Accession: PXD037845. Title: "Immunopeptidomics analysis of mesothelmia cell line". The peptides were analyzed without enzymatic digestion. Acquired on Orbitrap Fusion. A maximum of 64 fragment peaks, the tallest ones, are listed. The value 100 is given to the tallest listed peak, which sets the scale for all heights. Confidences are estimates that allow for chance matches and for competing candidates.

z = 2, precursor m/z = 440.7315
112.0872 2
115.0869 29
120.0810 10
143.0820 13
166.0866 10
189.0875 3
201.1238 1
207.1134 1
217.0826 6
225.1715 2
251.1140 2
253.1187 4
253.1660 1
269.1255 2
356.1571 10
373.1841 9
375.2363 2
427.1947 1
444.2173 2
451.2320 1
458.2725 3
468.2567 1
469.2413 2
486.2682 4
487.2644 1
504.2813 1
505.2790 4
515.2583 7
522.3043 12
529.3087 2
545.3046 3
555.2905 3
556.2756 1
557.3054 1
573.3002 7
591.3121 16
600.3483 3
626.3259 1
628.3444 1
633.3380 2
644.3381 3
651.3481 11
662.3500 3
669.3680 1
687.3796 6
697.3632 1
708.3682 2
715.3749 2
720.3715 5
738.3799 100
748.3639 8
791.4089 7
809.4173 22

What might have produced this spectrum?
AASERLSF (confidence 0.99)

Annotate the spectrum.
mz,ion
112.0872,immonium R-NH3
115.0869,a2+
120.0810,immonium F
143.0820,b2+
166.0866,y1+
189.0875,SE-CO internal
201.1238,LS internal
217.0826,SE internal
253.1187,y2+
373.1841,SER internal
486.2682,SERL internal
487.2644,a5+
505.2790,y4-NH3+
515.2583,b5+
522.3043,y4+
600.3483,a6+
628.3444,b6+
633.3380,y5-H2O+
651.3481,y5+
687.3796,a7+
697.3632,b7-H2O+
715.3749,b7+
720.3715,y6-H2O+
738.3799,y6+
791.4089,y7-H2O+
809.4173,y7+

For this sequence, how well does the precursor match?
The error is +3.9 ppm relative to the theoretical m/z of 440.7298.

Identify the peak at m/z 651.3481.
m/z 651.3481 is labelled y5+, which refers to the last 5 residues (ERLSF), charge 1+.

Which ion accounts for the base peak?
m/z: 738.3799 | Ion: y6+ | Description: the last 6 residues (SERLSF), charge 1+

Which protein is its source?
Obscurin-like protein 1 (OBSL1, O75147), residues 53 to 60.